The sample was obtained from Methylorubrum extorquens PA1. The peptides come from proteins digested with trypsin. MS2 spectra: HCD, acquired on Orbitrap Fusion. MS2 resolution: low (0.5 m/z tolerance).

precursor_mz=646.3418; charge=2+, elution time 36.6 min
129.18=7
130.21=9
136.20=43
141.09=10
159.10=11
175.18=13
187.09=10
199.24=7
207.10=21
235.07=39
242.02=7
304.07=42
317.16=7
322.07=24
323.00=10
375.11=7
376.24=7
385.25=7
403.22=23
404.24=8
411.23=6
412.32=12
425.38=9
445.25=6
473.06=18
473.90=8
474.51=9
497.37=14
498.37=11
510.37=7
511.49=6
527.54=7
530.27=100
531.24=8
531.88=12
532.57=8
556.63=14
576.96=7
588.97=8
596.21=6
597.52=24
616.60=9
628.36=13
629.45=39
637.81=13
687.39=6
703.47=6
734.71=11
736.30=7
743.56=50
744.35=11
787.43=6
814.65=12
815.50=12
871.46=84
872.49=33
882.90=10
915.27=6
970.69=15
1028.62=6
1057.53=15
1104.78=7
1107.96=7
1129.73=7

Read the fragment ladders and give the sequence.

The precursor appears at m/z 646.3418 with charge 2+; its neutral mass is 1290.669 Da.

For the y series, read from the C-terminus and start from water plus a proton (19.018):
y1 175.18: +156.16 = R
y3 317.16: +141.98 = perhaps A + A
y? 473.06: +155.90 = a gap (could be R, or G + V, in either order)
y? 530.27: +57.21 = G
y? 629.45: +99.18 = V
y? 743.56: +114.11 = N
y? 814.65: +71.09 = A
y? 871.46: +56.81 = G
y? 970.69: +99.23 = V
y? 1057.53: +86.84 = S
From the end of the y ladder to the whole peptide (MH+): 234.15 = a gap (could be A + Y, or F + S, or H + P, or M(+15.99) + S, in either order)

The b ions, taken from the N-terminus, build up from a proton (1.007):
b2 235.07: +234.06 = a gap (could be A + Y, or F + S, or H + P, or M(+15.99) + S, in either order)
b3 322.07: +87.00 = S

Reading, N- to C-terminus: [234.06]SVGANVG[155.90][141.98]R (unresolved stretches are given as masses).

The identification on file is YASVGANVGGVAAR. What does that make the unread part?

Gap 234.06 -> YA (234.100)
Gap 155.90 -> GV (156.090)
Gap 141.98 -> AA (142.074)
Calculated mass 1290.668 Da; observed 1290.669 Da.

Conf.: confident, 99%
Labelled peaks: 175.18 y1+, 317.16 y3+, 473.06 y5+, 530.27 y6+, 629.45 y7+, 743.56 y8+, 814.65 y9+, 871.46 y10+, 970.69 y11+, 1057.53 y12+, 235.07 b2+, 322.07 b3+, 304.07 b3-H2O+, 403.22 b4-H2O+, 1028.62 b12-H2O+, 207.10 a2+, 404.24 b4-H2O+ isotope, 473.90 y5+ isotope, 872.49 y10+ isotope